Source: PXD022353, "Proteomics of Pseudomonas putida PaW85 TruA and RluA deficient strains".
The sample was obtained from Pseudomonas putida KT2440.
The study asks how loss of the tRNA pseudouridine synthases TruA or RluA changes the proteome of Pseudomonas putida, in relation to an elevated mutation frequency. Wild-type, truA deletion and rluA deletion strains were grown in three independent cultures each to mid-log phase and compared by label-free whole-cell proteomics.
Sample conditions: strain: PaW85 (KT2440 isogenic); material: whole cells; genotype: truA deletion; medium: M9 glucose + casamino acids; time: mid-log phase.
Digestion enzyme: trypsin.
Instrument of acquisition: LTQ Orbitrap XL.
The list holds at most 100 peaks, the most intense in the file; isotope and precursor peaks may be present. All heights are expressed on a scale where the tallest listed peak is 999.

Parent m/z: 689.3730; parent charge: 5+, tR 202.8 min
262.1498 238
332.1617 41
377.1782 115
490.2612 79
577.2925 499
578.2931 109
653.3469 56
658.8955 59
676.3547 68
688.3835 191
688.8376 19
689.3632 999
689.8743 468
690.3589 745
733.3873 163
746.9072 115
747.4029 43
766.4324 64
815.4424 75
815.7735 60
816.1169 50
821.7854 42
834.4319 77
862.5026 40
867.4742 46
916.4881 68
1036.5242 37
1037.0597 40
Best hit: MLKPLSLSQLTTALKGQHIGGDATFTGVSIDSR
Confidence: about even
Assigned peaks: y2 at 262.15, y3 at 377.18, y4 at 490.26, y5 at 577.29, y6 at 676.35, y7 at 733.39, y8 at 834.43, y5 isotope at 578.29